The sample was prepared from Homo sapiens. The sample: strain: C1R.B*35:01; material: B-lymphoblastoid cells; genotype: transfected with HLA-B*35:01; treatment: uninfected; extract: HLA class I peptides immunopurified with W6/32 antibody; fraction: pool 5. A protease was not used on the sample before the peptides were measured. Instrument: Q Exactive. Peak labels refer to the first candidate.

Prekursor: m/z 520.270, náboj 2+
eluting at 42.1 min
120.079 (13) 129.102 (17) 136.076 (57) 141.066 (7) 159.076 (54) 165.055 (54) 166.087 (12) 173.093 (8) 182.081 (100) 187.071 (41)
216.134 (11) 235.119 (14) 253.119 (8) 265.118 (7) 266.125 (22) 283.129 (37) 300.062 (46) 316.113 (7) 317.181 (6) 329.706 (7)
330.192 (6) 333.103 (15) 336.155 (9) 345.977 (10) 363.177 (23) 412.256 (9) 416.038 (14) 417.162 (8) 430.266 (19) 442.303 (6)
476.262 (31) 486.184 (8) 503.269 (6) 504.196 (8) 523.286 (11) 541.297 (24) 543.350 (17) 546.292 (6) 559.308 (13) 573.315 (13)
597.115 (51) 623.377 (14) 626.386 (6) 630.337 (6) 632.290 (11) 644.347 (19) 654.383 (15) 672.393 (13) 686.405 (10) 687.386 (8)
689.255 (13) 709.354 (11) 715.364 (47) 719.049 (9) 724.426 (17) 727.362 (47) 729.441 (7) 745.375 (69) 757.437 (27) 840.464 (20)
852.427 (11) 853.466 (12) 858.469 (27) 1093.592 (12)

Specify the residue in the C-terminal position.
Y, tyrosine.

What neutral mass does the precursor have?
The expression (m/z − 1.00728) × 2 evaluates to 1038.525 Da.

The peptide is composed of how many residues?
Length: 9 residues.

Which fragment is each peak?
136.076 [Imm-Y], 159.076 [a2], 182.081 [y1], 187.071 [b2], 316.113 [b3], 317.181 [int. TSK], 417.162 [b4], 430.266 [int. TSKL], 442.303 [int. SKLI], 486.184 [b5-H2O], 504.196 [b5], 623.377 [y5], 632.290 [b6], 724.426 [y6], 727.362 [b7-H2O], 745.375 [b7], 853.466 [y7]

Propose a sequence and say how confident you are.
DAETSKLIY
Probability: 0.99

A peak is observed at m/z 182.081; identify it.
The peak at m/z 182.081 is the ion y1, which here means the last residue (Y), charge 1+.

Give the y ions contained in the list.
y1, y5, y6 and y7.